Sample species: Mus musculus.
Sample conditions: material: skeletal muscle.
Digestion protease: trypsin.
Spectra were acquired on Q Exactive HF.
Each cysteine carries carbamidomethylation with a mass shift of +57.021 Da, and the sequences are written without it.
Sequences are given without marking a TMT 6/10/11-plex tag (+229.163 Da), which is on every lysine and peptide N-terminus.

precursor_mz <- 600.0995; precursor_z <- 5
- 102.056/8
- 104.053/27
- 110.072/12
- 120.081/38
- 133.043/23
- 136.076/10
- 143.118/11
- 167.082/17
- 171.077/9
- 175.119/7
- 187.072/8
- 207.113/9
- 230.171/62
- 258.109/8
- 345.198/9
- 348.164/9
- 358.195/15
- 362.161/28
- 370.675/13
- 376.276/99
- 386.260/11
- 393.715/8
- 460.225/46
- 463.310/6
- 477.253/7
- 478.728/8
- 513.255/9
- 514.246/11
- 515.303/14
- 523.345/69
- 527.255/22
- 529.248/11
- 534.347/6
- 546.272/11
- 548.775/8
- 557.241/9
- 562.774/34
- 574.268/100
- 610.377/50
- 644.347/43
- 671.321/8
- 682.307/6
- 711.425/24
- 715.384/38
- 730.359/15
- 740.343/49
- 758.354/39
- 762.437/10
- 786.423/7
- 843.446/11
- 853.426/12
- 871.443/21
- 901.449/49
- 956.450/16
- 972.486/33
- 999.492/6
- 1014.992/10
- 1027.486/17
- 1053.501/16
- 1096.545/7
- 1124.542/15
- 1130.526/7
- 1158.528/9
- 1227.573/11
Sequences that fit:
1. DDNPSLPPFERPEAEAMCTSFK | 99%
Mods: only the fixed ones; Calculated mass: 2995.4461 Da; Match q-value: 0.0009; Organism: Mus musculus; Precursor neutral mass: 2995.461 Da; Stretches of unproven order: P8-C18
Peak annotations: E immonium 102.056, M immonium 104.053, F immonium 120.081, C(cam) immonium 133.043, whole tag 230.171, b_1 345.198, y_1 376.276, b_2 460.225, y_2 523.345, a_3 546.272, b_3-17 557.241, b_3 574.268, y_3 610.377, b_4 671.321, y_4 711.425, a_5 730.359, b_5-18 740.343, b_5 758.354, a_6 843.446, b_6-18 853.426, b_6 871.443, prec(3+) 999.492, y_15(2+) 1014.992